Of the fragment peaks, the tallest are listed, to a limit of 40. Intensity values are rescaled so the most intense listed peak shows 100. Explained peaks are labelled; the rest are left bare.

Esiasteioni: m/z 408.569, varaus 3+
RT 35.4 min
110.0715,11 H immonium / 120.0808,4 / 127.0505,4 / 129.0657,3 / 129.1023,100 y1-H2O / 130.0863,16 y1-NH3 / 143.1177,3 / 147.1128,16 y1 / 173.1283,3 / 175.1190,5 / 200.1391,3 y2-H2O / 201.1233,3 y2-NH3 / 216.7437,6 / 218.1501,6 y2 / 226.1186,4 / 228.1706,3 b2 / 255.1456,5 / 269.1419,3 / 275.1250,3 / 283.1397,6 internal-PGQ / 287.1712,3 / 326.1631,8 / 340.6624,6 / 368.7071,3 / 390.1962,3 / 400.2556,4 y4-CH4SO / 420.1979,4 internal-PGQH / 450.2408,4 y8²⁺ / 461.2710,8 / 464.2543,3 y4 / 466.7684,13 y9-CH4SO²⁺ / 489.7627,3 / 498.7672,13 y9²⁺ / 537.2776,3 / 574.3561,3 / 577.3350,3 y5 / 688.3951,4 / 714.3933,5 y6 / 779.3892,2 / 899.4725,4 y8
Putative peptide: VKPGQHIM(+15.99)VAK
Probability correct: 99%
Chemical formula: C54H94N16O14S | Share of listed intensity explained: 71% | Cleavages seen: 7 of 10 | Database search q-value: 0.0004 | Stretches of unproven order: V1-K2, G4-Q5, M8-V9

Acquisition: The sample: organism: microbial mat metagenome (Epsilon- and Gammaproteobacteria); material: filamentous microbial biofilm; setting: shallow-water marine gas vent, about 3 m depth; extract: total protein, Laemmli buffer and urea, in-gel trypsin digest; method: label-free nanoLC-MS/MS, C18, Q Exactive HF, data-dependent acquisition. Proteins were subjected to digestion with trypsin.